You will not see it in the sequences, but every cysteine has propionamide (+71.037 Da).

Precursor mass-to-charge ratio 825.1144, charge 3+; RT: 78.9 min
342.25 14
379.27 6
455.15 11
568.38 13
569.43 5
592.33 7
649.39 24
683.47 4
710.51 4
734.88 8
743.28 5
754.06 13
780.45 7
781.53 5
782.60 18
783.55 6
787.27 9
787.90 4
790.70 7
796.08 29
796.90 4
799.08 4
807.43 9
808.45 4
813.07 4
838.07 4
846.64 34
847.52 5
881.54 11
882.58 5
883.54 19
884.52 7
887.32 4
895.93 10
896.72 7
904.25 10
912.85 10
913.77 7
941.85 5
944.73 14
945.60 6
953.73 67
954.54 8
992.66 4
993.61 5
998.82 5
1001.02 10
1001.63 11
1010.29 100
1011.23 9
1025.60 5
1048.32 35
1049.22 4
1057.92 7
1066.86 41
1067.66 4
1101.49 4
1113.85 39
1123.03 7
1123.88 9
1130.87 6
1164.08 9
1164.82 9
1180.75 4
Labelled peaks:
y3 379.27
y5 592.33
y6 649.39
y7 780.45
y8 881.54
y15(2+) 796.08
y16(2+) 846.64
y17(2+) 895.93
y18(2+) 953.73
y20(2+) 1066.86
b3 342.25
b4 455.15
b5 568.38
b6 683.47
b7 782.60
b8 883.54
b17(2+) 912.85
b19(2+) 998.82
b20(2+) 1048.32
b21(2+) 1113.85
b22(2+) 1164.08
y18-18(2+) 944.73
y19-18(2+) 1001.02
b17-18(2+) 904.25
y19(2+) or y9 1010.29
b5 iso1 569.43
b7 iso1 783.55
y8 iso1 882.58
b8 iso1 884.52
Top hit: DLLLLDVTPLSLGIETMGNVMTK
Est. probability: 99%
Molecular formula: C109H189N25O35S2; Calculated mass: 2472.3219 Da; Share of listed intensity explained: 73%; From protein: Chaperone protein DnaK (dnaK, Q182E8); Organism: Clostridioides difficile; Observed mass: 2472.321 Da; Residues the ladder does not order: D1-L3, P9-E15

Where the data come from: The sample derives from Clostridioides difficile 630. Experimental condition: strain: 630Δerm; material: cells; extract: cytosolic protein fraction; medium: brain heart infusion (BHI) complex medium; time: late exponential phase; internal standard: 15N-labelled cells grown on 15N-CDCM. Protease: trypsin. Recorded with CID fragmentation (instrument: LTQ Orbitrap Velos). Fragment tolerance: 0.5 m/z.